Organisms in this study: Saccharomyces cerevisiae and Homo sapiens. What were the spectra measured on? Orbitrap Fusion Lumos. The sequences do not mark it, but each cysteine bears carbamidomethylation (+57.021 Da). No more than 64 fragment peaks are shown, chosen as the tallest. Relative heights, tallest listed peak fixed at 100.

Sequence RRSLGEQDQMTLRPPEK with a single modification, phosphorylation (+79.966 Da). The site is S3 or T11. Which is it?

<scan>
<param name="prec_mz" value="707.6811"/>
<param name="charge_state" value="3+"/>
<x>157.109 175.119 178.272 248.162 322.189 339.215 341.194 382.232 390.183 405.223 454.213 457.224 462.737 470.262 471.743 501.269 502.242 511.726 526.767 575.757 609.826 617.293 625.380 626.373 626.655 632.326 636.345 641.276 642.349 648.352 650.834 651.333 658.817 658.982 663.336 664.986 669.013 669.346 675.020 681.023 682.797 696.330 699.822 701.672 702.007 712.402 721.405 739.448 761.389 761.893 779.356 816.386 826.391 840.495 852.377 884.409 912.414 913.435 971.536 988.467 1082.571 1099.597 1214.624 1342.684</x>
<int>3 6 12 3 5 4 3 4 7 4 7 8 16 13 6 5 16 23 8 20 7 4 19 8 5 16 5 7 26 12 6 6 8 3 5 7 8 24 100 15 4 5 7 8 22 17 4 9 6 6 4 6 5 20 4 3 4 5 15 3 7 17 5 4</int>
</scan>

ion(s): b8(2+) at 511.726, b9(2+) at 575.757 and y7 at 840.495 | fits: S3 | does not fit: T11. Site assignment: S3 (RRS(ph)LGEQDQMTLRPPEK).

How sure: 0.99
Explained peaks:
470.26: y4
739.45: y6
840.50: y7
971.54: y8
1099.60: y9
1214.62: y10
1342.68: y11
157.11: b2(2+)
779.36: b6
390.18: b6(2+)
454.21: b7(2+)
511.73: b8(2+)
575.76: b9(2+)
641.28: b10(2+)
826.39: b13(2+)
1082.57: y9-NH3
663.34: y11-NH3(2+)
382.23: b3-H3PO4
248.16: b4-H3PO4(2+)
341.19: b6-H3PO4(2+)
405.22: b7-H3PO4(2+)
462.74: b8-H3PO4(2+)
526.77: b9-H3PO4(2+)
682.80: b11-H2O(2+)
675.02: parent-H3PO4(3+)
701.67: parent-H2O(3+)
702.01: parent-NH3(3+)